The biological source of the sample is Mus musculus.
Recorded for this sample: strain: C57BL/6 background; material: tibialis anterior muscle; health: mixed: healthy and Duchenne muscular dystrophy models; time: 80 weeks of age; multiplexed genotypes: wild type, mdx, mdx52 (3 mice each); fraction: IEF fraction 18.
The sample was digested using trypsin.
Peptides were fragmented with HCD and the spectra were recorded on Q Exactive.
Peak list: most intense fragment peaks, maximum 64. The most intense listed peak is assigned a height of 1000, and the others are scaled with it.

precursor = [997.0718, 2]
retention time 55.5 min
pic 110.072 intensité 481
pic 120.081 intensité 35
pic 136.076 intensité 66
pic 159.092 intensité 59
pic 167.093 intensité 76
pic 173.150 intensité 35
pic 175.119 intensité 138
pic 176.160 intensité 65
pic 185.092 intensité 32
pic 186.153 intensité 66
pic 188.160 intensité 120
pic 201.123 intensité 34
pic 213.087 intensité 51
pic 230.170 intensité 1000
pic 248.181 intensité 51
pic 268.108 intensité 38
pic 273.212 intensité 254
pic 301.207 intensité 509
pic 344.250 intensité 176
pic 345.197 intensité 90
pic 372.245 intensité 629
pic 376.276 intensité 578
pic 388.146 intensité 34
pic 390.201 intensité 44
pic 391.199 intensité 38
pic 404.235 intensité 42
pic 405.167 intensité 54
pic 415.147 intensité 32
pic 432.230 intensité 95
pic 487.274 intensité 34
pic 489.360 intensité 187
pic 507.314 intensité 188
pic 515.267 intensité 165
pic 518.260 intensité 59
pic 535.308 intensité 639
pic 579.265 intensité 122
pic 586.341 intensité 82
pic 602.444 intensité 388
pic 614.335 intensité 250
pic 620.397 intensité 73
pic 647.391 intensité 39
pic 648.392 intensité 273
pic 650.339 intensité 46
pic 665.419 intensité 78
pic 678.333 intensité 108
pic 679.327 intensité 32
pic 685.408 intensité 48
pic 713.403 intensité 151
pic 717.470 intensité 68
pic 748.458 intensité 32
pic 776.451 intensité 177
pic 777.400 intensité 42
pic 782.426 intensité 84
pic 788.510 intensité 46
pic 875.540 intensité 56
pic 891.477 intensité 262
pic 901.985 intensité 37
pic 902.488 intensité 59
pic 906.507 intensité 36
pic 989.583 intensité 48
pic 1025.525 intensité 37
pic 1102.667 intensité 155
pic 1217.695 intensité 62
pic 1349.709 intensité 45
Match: [TMT6plex]-AAYLQN[Deamidated]LNSADLLK[TMT6plex]
Probability correct: 99%
Mods: a TMT 6/10/11-plex tag on the N-terminus, deamidation on N6 and a TMT 6/10/11-plex tag on K14
Molecular formula: C84[13C]8H151N19[15N]2O27
Calculated mass: 1992.1297 Da
Precursor error: -0.3 ppm
Share of listed intensity explained: 65%
Bond coverage: 13 of 13
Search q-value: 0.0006
Protein match: Myosin-1 (Myh1, Q5SX40)
Location: 387-400
Peak annotations:
imm. Y 136.076
whole tag 230.170
a_1 273.212
b_1 301.207
a_2 344.250
b_2 372.245
y_1 376.276
int NSAD 388.146
y_2 489.360
a_3 507.314
b_3 535.308
y_3 602.444
a_4 620.397
b_4 648.392
y_4 717.470
a_5 748.458
b_5 776.451
y_5 788.510
y_6 875.540
b_6 891.477
y_7 989.583
y_8 1102.667
y_9 1217.695